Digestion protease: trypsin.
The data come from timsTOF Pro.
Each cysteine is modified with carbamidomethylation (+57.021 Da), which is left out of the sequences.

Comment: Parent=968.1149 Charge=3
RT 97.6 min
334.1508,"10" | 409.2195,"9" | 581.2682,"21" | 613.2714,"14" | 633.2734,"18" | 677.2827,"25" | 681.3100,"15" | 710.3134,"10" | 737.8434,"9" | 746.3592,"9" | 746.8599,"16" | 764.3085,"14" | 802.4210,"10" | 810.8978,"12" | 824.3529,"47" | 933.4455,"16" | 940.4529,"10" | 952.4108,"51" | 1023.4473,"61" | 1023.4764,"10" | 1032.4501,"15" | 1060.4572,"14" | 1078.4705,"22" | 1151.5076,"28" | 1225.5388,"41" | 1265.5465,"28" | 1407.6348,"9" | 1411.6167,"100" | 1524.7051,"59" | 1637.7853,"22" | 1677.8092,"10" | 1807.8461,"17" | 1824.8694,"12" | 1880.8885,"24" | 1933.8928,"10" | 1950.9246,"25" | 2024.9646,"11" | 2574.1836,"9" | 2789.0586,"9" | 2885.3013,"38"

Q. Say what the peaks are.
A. 409.22 is y3; 581.27 is y5; 710.31 is y6; 824.35 is y7; 952.41 is y8; 1023.45 is y9; 1151.51 is y10; 1265.55 is y11; 633.27 is y11 2+; 746.36 is y13 2+; 1677.81 is y14; 1824.87 is y15; 2024.96 is y17; 677.28 is b6; 764.31 is b7; 1078.47 is b10; 1225.54 is b11; 1411.62 is b12; 1524.71 is b13; 1637.79 is b14; 1950.92 is b17; 681.31 is y12-NH3 2+; 737.84 is y13-NH3 2+; 1807.85 is y15-NH3; 1060.46 is b10-H2O; 1933.89 is b17-NH3

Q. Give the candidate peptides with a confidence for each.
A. VDSDM[+15.9949]LSNSIFWLINQAQNEDGSFR
Est. probability: 0.99
Close rivals: none close